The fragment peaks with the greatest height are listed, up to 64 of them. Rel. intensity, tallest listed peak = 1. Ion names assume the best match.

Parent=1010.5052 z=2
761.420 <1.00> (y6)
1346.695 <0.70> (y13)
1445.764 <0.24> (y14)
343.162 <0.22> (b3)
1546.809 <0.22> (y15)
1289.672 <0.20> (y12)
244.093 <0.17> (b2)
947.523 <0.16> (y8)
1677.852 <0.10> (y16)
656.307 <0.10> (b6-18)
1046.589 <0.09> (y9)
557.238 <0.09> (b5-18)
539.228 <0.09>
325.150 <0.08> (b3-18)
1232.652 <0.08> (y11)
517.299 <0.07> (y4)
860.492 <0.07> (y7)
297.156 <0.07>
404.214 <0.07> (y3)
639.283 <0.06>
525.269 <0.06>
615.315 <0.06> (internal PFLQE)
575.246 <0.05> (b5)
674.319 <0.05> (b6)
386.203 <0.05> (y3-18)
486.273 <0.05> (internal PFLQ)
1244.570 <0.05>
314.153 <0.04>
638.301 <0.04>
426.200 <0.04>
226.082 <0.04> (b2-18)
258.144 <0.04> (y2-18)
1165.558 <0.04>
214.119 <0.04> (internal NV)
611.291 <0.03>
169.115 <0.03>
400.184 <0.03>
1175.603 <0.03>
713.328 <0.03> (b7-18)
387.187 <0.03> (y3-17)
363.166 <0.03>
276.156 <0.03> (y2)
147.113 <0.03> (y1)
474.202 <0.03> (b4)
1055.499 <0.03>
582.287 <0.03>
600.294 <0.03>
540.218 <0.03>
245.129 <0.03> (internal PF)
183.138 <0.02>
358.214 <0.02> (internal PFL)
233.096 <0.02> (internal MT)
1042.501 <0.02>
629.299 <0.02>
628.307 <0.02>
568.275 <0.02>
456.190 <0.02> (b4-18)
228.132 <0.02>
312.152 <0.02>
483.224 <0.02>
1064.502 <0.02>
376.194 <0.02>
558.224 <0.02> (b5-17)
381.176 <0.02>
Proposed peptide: ENVMTVGGGEVSVPFLQEK
Chance of being right: 0.99
Modifications: none
Chemical formula: C88H142N22O30S
Calculated monoisotopic mass: 2018.9983 Da
Error: -1.2 ppm
Observed mass: 2018.996 Da

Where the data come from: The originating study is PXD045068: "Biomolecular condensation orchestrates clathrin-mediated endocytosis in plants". Source species: Arabidopsis thaliana. Conditions of this sample: strain: PSB-D; material: cell suspension culture. Protease: trypsin. The spectra were recorded on Q Exactive.